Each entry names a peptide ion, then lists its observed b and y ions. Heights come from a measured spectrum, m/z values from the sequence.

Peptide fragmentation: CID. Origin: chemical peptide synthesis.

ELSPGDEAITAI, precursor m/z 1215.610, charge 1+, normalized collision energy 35
417.271, int 0.7 y4+
427.219, int 0.1 b4+
484.240, int 0.9 b5+
488.308, int 4.2 y5+
599.267, int 3.8 b6+
617.350, int 2.6 y6+
728.310, int 4.5 b7+
789.399, int 1.9 y8+
799.347, int 12.1 b8+
886.452, int 64.6 y9+
912.431, int 48.3 b9+
973.484, int 24.2 y10+
1013.479, int 35.1 b10+
1084.516, int 100.0 b11+
1086.568, int 0.4 y11+

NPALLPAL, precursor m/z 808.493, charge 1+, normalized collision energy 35
283.140, int 7.2 b3+
300.192, int 4.2 y3+
396.224, int 34.2 b4+
413.276, int 10.6 y4+
509.308, int 100.0 b5+
526.360, int 1.9 y5+
597.397, int 0.8 y6+
606.361, int 3.2 b6+
677.398, int 10.3 b7+
694.450, int 6.7 y7+

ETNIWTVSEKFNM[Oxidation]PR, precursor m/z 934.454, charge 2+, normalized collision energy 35
272.172, int 2.5 y2+
345.140, int 9.1 b3+
419.207, int 6.1 y3+
458.225, int 10.7 b4+
469.232, int 12.8 y7++
533.250, int 17.2 y4+
562.282, int 3.8 y9++
612.806, int 3.9 y10++
644.304, int 13.4 b5+
668.333, int 1.8 b11++
680.318, int 36.7 y5+
705.845, int 29.1 y11++
725.354, int 1.3 b12++
745.352, int 12.7 b6+
762.387, int 13.8 y12++
798.872, int 2.3 b13++
808.413, int 59.8 y6+
819.409, int 22.1 y13++
844.420, int 17.4 b7+
847.398, int 3.8 b14++
869.933, int 21.1 y14++
931.452, int 0.2 b8+
937.456, int 2.9 y7+
1024.488, int 100.0 y8+
1060.495, int 7.0 b9+
1123.556, int 40.8 y9+
1188.589, int 2.1 b10+
1224.604, int 83.7 y10+
1335.658, int 9.4 b11+
1410.683, int 66.4 y11+
1449.701, int 7.4 b12+
1523.767, int 1.8 y12+
1596.736, int 5.4 b13+
1693.789, int 1.8 b14+
1738.858, int 0.5 y14+

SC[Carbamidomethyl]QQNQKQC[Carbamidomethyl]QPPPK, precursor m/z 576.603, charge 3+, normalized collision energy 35
244.166, int 4.3 y2+
248.070, int 31.9 b2+
341.218, int 10.4 y3+
438.271, int 30.7 y4+
491.761, int 12.1 y8++
504.187, int 13.3 b4+
555.790, int 46.3 y9++
566.330, int 10.9 y5+
612.811, int 50.9 y10++
618.230, int 2.3 b5+
645.769, int 21.8 b10++
694.296, int 5.0 b11++
726.360, int 15.2 y6+
740.870, int 100.0 y12++
746.289, int 10.0 b6+
854.419, int 14.2 y7+
874.384, int 4.5 b7+
982.514, int 3.5 y8+

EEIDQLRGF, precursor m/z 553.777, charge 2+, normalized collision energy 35
166.086, int 6.4 y1+
223.108, int 45.4 y2+
259.092, int 11.3 b2+
310.679, int 0.7 y5++
368.193, int 1.8 y6++
372.177, int 6.9 b3+
379.209, int 100.0 y3+
424.735, int 42.7 y7++
442.727, int 5.6 b7++
471.238, int 18.0 b8++
487.203, int 3.3 b4+
489.256, int 4.7 y8++
492.293, int 71.1 y4+
615.262, int 6.0 b5+
620.352, int 30.4 y5+
728.346, int 7.6 b6+
735.378, int 65.0 y6+
848.462, int 33.9 y7+
884.447, int 11.1 b7+
941.469, int 4.9 b8+
977.505, int 0.6 y8+

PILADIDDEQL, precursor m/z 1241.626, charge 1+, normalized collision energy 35
389.203, int 0.3 y3+
395.265, int 1.2 b4+
504.230, int 0.7 y4+
510.292, int 28.7 b5+
619.257, int 1.7 y5+
623.376, int 19.1 b6+
732.341, int 4.1 y6+
738.403, int 34.8 b7+
847.368, int 6.3 y7+
853.430, int 52.5 b8+
918.405, int 8.0 y8+
982.473, int 52.9 b9+
1031.489, int 16.1 y9+
1110.531, int 100.0 b10+
1144.573, int 2.2 y10+

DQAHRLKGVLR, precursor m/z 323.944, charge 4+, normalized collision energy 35
144.605, int 0.3 y2++
175.119, int 1.5 y1+
194.139, int 0.3 y3++
203.435, int 0.1 b5+++
222.650, int 0.4 y4++
229.162, int 0.2 y6+++
244.093, int 6.2 b2+
281.196, int 4.9 y7+++
283.828, int 1.0 b7+++
286.698, int 1.1 y5++
288.203, int 6.9 y2+
302.835, int 0.6 b8+++
304.649, int 31.9 b5++
315.130, int 68.8 b3+
326.882, int 4.1 y8+++
335.858, int 0.6 b9+++
343.240, int 0.8 y6++
350.561, int 100.0 y9+++
373.552, int 0.5 b10+++
393.247, int 11.2 y10+++
421.290, int 1.7 y7++
425.238, int 2.4 b7++
444.293, int 3.8 y4+
452.189, int 0.3 b4+
453.749, int 0.3 b8++
489.820, int 0.9 y8++
503.283, int 0.4 b9++
525.338, int 0.1 y9++
572.388, int 0.2 y5+
589.367, int 0.1 y10++
608.290, int 0.1 b5+
685.472, int 0.1 y6+
721.374, int 0.1 b6+

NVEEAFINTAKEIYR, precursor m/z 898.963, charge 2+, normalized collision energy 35
338.182, int 6.2 y2+
343.161, int 4.3 b3+
451.266, int 13.3 y3+
472.204, int 5.3 b4+
543.241, int 10.2 b5+
554.311, int 2.6 y9++
580.309, int 21.4 y4+
609.312, int 0.9 b11++
627.846, int 10.0 y10++
663.364, int 19.1 y11++
690.309, int 11.9 b6+
708.404, int 19.3 y5+
727.886, int 24.5 y12++
730.375, int 0.7 b13++
779.441, int 21.9 y6+
792.407, int 55.2 y13++
803.393, int 7.6 b7+
841.941, int 8.5 y14++
880.489, int 26.2 y7+
917.436, int 1.5 b8+
994.532, int 100.0 y8+
1018.484, int 2.4 b9+
1089.521, int 4.2 b10+
1107.616, int 73.6 y9+
1217.616, int 0.7 b11+
1254.684, int 60.1 y10+
1325.721, int 32.0 y11+
1346.659, int 8.9 b12+
1454.764, int 13.9 y12+
1459.743, int 6.5 b13+
1583.806, int 12.1 y13+
1622.806, int 3.1 b14+

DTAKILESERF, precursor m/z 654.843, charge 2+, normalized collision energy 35
217.082, int 0.8 b2+
265.153, int 0.1 b5++
288.119, int 1.7 b3+
322.187, int 6.2 y2+
334.156, int 0.1 y5++
386.216, int 0.2 b7++
416.214, int 10.2 b4+
429.732, int 0.1 b8++
447.240, int 0.1 y7++
451.230, int 3.6 y3+
494.253, int 1.0 b9++
511.287, int 38.9 y8++
529.298, int 28.7 b5+
538.262, int 29.1 y4+
546.806, int 15.3 y9++
572.304, int 23.6 b10++
597.330, int 37.1 y10++
642.382, int 9.1 b6+
667.305, int 28.9 y5+
771.425, int 8.6 b7+
780.389, int 100.0 y6+
858.457, int 1.3 b8+
893.473, int 76.5 y7+
987.499, int 1.8 b9+
1021.568, int 6.9 y8+
1092.605, int 2.4 y9+
1143.600, int 0.1 b10+
1193.652, int 0.1 y10+

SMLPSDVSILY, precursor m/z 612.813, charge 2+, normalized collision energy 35
182.081, int 17.5 y1+
219.080, int 17.5 b2+
295.165, int 47.4 y2+
332.164, int 37.9 b3+
408.249, int 10.4 y3+
429.217, int 5.0 b4+
495.281, int 80.3 y4+
516.249, int 4.5 b5+
594.350, int 56.6 y5+
631.276, int 13.5 b6+
709.377, int 4.3 y6+
730.344, int 100.0 b7+
796.409, int 5.8 y7+
817.376, int 13.5 b8+
893.461, int 95.6 y8+
930.460, int 60.6 b9+
1006.546, int 2.2 y9+
1043.544, int 80.6 b10+
1137.586, int 0.6 y10+

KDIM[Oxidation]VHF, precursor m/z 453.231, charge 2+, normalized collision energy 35
166.086, int 16.1 y1+
244.129, int 3.1 b2+
252.628, int 0.3 b4++
275.128, int 0.3 y4++
302.162, int 0.4 b5++
303.145, int 18.3 y2+
357.213, int 73.7 b3+
370.692, int 100.0 b6++
389.184, int 3.0 y6++
402.214, int 7.8 y3+
504.249, int 2.5 b4+
549.249, int 11.3 y4+
603.317, int 18.2 b5+
662.333, int 21.5 y5+
740.376, int 21.8 b6+
777.360, int 63.9 y6+

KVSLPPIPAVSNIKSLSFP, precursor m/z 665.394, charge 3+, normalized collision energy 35
228.171, int 0.6 b2+
263.139, int 3.4 y2+
263.173, int 3.4 b5++
311.700, int 0.7 b6++
315.203, int 0.4 b3+
350.171, int 1.1 y3+
368.242, int 0.8 b7++
396.237, int 0.7 y7++
416.768, int 1.6 b8++
428.287, int 3.9 b4+
452.287, int 0.9 b9++
453.258, int 1.6 y8++
463.255, int 0.6 y4+
525.340, int 4.9 b5+
545.337, int 2.0 b11++
546.308, int 7.3 y10++
550.287, int 2.2 y5+
581.827, int 24.9 y11++
602.358, int 2.8 b12++
622.392, int 5.7 b6+
630.353, int 8.6 y12++
678.382, int 3.8 y6+
722.948, int 0.7 b14++
735.422, int 11.1 y14++
735.476, int 11.1 b7+
766.464, int 1.3 b15++
783.948, int 1.6 y15++
791.466, int 3.5 y7+
823.006, int 5.1 b16++
832.529, int 12.0 b8+
840.490, int 1.3 y16++
866.522, int 22.8 b17++
884.006, int 2.4 y17++
903.566, int 1.7 b9+
905.509, int 3.0 y8+
933.540, int 3.6 y18++
940.056, int 100.0 b18++
992.541, int 1.3 y9+
1002.635, int 1.0 b10+
1089.667, int 0.6 b11+
1091.609, int 0.3 y10+
1162.647, int 2.9 y11+
1203.710, int 0.6 b12+
1259.699, int 0.3 y12+
1316.794, int 0.3 b13+
1372.783, int 0.1 y13+
1444.889, int 0.1 b14+